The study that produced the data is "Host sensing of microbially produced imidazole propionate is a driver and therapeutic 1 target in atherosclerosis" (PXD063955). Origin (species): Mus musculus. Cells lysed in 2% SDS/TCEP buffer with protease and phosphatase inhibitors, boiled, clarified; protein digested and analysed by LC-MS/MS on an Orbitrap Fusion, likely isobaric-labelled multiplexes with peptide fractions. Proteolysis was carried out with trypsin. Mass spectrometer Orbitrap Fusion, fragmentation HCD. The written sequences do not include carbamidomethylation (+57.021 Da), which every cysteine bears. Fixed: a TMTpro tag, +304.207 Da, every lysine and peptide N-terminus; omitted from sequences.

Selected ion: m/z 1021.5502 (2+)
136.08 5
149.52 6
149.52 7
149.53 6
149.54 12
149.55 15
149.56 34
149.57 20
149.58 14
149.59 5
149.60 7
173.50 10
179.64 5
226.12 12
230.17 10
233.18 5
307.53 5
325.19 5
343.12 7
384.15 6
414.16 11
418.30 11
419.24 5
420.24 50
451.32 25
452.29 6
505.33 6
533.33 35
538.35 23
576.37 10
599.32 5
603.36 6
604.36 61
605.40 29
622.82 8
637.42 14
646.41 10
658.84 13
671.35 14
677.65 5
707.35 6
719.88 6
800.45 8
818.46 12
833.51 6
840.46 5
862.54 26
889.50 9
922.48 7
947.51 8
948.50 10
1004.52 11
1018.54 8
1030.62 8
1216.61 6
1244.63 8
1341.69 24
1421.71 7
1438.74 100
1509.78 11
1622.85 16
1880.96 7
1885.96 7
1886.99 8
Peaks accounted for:
889.50 → y7
1018.54 → y8 +E
1244.63 → y10 +PE
622.82 → y10 2+
1341.69 → y11 +P
671.35 → y11 2+
1438.74 → y12 +P
719.88 → y12 2+
1509.78 → y13 +A
1622.85 → y14 +L
420.24 → b1 +D
533.33 → b2 +L
604.36 → b3 +A
1421.71 → y12-NH3
505.33 → a2
576.37 → a3
Rank 1: DLAPPPEECLQLISR (confidence 99%)
Modifications: only the fixed ones | Formula: C83[13C]7H149N21[15N]2O28S | Theoretical neutral mass: 2041.0839 Da | Precursor error: +1.0 ppm | Explained intensity: 43% | Backbone bonds with an ion: 7 of 14 | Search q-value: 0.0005 | Protein: Nuclear pore complex protein Nup88 (Nup88, Q8CEC0) | Protein positions: 559-573 | Measured neutral mass: 2041.086 Da